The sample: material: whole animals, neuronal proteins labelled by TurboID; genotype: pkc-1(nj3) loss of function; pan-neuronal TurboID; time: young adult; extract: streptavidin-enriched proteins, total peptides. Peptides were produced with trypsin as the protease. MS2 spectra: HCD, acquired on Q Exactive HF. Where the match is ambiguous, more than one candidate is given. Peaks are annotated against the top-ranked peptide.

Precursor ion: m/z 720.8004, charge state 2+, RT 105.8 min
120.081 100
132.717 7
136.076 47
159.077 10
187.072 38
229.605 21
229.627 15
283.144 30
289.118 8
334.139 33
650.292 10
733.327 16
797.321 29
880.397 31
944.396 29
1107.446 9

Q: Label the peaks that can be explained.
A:
650.292: y5
797.321: y6
944.396: y7
1107.446: y8
187.072: b2
334.139: b3
733.327: y6-CH4SO
880.397: y7-CH4SO
159.077: a2
120.081: Imm-F
136.076: Imm-Y

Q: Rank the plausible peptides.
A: GEFYFM(+15.99)EMNTR
Match confidence: good

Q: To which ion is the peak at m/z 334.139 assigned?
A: m/z 334.139 is labelled b3, which refers to the first 3 residues (GEF), charge 1+.

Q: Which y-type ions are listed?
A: y5, y6, y7 and y8.

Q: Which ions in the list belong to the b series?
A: b2 and b3.